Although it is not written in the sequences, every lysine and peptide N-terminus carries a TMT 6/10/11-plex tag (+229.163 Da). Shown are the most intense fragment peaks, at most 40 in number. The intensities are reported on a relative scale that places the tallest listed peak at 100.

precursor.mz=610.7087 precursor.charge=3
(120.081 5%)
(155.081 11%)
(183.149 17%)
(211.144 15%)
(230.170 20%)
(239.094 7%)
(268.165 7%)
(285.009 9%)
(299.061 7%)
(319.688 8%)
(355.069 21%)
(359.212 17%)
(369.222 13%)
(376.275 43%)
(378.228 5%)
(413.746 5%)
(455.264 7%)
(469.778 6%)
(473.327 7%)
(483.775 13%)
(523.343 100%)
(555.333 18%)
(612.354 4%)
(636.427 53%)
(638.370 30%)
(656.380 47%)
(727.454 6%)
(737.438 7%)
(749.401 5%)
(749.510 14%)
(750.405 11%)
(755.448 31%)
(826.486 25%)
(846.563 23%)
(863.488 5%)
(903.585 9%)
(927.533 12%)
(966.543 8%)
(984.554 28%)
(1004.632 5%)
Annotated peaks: 376.28 [y(1) +K], 523.34 [y(2) +F], 636.43 [y(3) +I], 749.51 [y(4) +L], 846.56 [y(5) +P], 903.59 [y(6) +G], 1004.63 [y(7) +T], 359.21 [b(1) +E], 555.33 [b(3) +PV], 656.38 [b(4) +T], 755.45 [b(5) +V], 826.49 [b(6) +A], 927.53 [b(7) +T], 984.55 [b(8) +G], 727.45 [y(12)-H2O++], 638.37 [b(4)-H2O], 737.44 [b(5)-H2O], 966.54 [b(8)-H2O], 155.08 [internal-GP], 183.15 [internal-PL-CO], 211.14 [internal-PL], 268.17 [internal-GPL], 120.08 [immonium F], 230.17 [intact tag]
Rank 1: EPVTVATGPLIFK
Match probability: 99%
Monoisotopic mass: 1829.1068 Da
Mass error: -1.4 ppm
Measured neutral mass: 1829.104 Da
Residues the ladder does not order: P2-V3

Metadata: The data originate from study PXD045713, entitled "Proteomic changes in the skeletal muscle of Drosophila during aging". Organism of origin: Drosophila melanogaster. Experimental condition: run type: fraction series; strain: w1118; material: thorax (skeletal muscle), male; mixed conditions: age 1 week and 8 weeks; fraction: 1. Digestion of the proteins employed trypsin. The instrument was Orbitrap Fusion, and the fragmentation method was HCD.